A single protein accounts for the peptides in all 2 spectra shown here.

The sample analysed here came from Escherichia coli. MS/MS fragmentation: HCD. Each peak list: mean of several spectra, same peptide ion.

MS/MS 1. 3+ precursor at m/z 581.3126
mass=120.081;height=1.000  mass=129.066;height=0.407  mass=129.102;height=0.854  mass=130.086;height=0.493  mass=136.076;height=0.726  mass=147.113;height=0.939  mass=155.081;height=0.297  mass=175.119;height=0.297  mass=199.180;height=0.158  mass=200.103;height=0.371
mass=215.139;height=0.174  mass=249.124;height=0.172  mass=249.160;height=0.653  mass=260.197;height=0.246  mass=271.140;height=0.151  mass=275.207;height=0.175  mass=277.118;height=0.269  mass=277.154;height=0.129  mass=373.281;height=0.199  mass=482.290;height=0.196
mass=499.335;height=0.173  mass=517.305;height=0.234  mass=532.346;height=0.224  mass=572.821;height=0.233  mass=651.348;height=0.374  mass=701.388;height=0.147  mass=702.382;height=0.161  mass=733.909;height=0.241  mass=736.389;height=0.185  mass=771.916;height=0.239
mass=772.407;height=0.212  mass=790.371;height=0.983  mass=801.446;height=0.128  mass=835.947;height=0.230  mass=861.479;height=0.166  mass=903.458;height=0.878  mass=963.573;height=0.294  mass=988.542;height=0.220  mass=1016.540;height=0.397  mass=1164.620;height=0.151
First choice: AGAAAVHFEDQLASVKK
Confidence: 0.99
Peaks accounted for: 120.081 = immonium F | 129.066 = b2+ | 129.102 = y1-H2O+ | 130.086 = y1-NH3+ | 147.113 = y1+ | 200.103 = b3+ | 271.140 = b4+ | 275.207 = y2+ | 532.346 = y5+ | 651.348 = y11++ | 771.916 = y14++ | 772.407 = y14++ isotope | 835.947 = y16++ | 1164.620 = y10+

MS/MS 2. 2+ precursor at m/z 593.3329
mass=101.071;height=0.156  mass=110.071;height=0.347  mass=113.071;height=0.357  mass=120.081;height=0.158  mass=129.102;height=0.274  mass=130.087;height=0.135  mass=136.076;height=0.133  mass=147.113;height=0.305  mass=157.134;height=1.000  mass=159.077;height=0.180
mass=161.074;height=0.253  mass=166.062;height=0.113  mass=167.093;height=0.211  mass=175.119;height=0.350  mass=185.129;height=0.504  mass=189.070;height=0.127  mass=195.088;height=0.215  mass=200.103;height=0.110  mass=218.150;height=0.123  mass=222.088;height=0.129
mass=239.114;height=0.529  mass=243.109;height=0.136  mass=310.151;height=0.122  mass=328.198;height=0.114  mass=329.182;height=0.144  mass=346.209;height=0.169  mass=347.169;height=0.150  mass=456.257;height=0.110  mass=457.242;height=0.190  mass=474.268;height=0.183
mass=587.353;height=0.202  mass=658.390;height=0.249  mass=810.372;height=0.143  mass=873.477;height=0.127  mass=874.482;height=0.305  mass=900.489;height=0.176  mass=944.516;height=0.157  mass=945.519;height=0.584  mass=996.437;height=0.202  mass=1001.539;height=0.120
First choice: ALTGGQALQQAK
Confidence: 0.99
Peaks accounted for: 101.071 = immonium Q | 129.102 = y1-H2O+ | 130.087 = y1-NH3+ | 147.113 = y1+ | 157.134 = a2+ | 185.129 = b2+ | 218.150 = y2+ | 243.109 = internal-GGQ | 328.198 = y3-H2O+ | 329.182 = y3-NH3+ | 346.209 = y3+ | 456.257 = y4-H2O+ | 457.242 = y4-NH3+ | 474.268 = y4+ | 587.353 = y5+ | 658.390 = y6+ | 900.489 = y9+ | 1001.539 = y10+

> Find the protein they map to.
Isocitrate lyase (aceA, P0A9G6).

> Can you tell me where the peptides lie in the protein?
ALTGGQALQQAK (71-82), AGAAAVHFEDQLASVKK (178-194).

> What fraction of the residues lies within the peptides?
7% of the sequence (29 out of 434 residues).